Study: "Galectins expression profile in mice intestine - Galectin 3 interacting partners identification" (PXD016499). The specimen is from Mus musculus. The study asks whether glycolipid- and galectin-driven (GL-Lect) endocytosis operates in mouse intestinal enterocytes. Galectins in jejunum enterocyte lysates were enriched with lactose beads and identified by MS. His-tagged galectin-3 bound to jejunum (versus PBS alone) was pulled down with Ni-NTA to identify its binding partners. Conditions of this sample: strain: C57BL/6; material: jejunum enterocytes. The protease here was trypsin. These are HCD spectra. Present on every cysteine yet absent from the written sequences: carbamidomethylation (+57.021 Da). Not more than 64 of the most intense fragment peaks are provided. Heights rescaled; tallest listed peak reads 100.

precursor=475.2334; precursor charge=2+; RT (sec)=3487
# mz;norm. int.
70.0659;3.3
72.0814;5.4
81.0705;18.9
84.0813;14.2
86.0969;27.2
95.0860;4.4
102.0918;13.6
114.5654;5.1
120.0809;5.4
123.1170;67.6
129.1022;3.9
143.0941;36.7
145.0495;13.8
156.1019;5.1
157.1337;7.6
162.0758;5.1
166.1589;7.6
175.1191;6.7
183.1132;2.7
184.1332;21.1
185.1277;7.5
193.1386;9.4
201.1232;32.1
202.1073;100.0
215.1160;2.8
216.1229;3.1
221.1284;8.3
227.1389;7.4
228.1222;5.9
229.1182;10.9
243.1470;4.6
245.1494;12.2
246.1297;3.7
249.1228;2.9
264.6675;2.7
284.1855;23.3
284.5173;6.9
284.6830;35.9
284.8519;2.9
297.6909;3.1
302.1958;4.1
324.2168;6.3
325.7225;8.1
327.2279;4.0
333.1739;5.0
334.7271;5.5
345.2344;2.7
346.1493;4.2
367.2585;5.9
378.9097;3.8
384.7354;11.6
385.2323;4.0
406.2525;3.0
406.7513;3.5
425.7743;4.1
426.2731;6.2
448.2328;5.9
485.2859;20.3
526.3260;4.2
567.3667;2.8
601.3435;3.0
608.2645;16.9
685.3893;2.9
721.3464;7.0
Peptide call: DLICLCR
Estimated probability: 95%
Next best: none
Modified residues: only the fixed ones; Formula: C38H68N12O12S2; Monoisotopic mass: 948.4521 Da; Precursor error: +0.1 ppm; Intensity explained: 15%; Measured neutral mass: 948.452 Da; Residues whose order the peaks leave open: D1-L2, L5-C6
What each peak is: 175.12 = y1 | 448.23 = y3 | 608.26 = y4 | 721.35 = y5 | 229.12 = b2 | 201.12 = a2 | 86.10 = Imm-L/I